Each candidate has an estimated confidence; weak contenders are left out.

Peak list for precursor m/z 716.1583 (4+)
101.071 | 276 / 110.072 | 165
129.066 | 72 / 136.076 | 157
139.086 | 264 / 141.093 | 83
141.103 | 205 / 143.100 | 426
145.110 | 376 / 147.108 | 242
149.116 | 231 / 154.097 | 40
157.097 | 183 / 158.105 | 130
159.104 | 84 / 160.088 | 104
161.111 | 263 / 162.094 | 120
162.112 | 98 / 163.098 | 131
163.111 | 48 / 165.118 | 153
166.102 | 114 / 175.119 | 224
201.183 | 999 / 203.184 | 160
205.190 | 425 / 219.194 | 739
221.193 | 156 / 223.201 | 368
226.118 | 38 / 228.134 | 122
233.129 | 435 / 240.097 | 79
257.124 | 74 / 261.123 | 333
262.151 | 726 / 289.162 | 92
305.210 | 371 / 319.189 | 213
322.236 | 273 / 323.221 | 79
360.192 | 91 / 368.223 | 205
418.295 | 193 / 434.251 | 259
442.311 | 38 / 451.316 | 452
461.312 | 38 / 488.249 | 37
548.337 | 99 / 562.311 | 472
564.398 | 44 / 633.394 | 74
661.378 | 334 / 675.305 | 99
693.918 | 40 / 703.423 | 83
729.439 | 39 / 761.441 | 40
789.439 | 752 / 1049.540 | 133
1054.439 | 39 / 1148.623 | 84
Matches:
- [iTRAQ8plex]-EQVQPYVQQASDTTVK[iTRAQ8plex]K[iTRAQ8plex] | 99%
Elemental formula: C105[13C]21H209N32[15N]3O39
Monoisotopic mass: 2860.6063 Da
Mass error: -0.8 ppm
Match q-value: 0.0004
Measured neutral mass: 2860.604 Da
Peak labels: Q immonium = 101.071, Y immonium = 136.076, tag ion = 305.210, internal-PYV = 360.192, b1 = 434.251, y2^2 = 442.311, y1 = 451.316, internal-VQPY = 488.249, b2 = 562.311, a3 = 633.394, b3 = 661.378, y7^2 = 693.918, y8^2 = 729.439, a4 = 761.441, b4 = 789.439, b6 = 1049.540, b7 = 1148.623

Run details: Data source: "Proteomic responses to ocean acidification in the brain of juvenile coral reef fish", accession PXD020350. Source organism: Acanthochromis polyacanthus. The study examines how elevated CO2 (short-term, long-term developmental and inter-generational exposure) affects the brain proteome of 5-week-old juvenile spiny damselfish whose parents were either behaviourally sensitive or tolerant to elevated CO2. Pools of three brains per treatment and parental phenotype were labelled with iTRAQ 8-plex, giving two experiments (two family lines) each mixing four CO2 treatments for two parental phenotypes. Recorded for this sample: material: whole brain; time: juvenile, 5 weeks old; extract: protein, tryptic peptides, SCX fractionated; mixed channels: control and elevated CO2 (short-term, long-term, inter-generational) for sensitive and tolerant parental phenotypes. The peptides come from proteins digested with trypsin. Instrument of acquisition: Q Exactive HF.